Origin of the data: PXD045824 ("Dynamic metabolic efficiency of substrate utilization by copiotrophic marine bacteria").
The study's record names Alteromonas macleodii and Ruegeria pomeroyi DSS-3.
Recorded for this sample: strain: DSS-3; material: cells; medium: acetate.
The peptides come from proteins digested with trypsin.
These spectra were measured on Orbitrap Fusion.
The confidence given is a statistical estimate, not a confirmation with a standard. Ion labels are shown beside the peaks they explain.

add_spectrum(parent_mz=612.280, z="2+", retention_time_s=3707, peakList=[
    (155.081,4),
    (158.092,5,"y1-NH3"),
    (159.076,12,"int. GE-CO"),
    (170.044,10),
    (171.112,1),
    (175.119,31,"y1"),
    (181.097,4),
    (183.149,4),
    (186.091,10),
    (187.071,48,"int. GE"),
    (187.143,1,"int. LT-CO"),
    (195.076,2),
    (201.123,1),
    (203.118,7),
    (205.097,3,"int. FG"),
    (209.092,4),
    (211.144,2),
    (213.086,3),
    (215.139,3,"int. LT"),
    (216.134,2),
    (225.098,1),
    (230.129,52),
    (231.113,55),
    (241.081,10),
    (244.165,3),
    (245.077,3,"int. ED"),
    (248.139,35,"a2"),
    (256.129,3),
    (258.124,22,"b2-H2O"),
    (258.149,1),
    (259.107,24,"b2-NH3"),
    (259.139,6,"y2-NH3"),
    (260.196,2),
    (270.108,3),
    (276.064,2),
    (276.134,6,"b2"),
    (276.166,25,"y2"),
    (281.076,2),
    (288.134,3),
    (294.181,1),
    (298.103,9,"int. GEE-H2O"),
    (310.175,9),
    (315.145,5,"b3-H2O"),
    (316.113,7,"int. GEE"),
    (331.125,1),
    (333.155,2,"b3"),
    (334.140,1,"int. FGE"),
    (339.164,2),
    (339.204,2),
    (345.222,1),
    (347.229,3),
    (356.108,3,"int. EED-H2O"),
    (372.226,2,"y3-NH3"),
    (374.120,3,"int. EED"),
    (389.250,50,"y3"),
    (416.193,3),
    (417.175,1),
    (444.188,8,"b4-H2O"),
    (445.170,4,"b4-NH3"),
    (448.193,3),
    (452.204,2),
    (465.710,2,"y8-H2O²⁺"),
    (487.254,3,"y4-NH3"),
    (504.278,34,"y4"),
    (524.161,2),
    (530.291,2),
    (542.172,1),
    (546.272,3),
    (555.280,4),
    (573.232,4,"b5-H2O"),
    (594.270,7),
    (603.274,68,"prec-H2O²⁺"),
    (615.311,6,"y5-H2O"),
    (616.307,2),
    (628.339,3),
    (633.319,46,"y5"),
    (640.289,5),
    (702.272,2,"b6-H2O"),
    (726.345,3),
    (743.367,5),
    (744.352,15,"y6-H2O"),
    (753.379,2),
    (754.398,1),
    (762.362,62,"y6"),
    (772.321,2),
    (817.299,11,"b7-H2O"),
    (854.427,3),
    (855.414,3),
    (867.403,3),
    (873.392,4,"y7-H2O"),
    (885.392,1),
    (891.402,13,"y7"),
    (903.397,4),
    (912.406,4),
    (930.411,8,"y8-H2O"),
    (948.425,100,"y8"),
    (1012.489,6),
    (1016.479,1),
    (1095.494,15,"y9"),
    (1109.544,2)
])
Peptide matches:
  QFGEEEDLTR 0.99
Modified residues: none
Formula: C51H78N14O21
Backbone bonds with an ion: 9 of 9
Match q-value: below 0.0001
From protein: Orc1-like AAA ATPase domain-containing protein (SPOA0203, Q5LL26)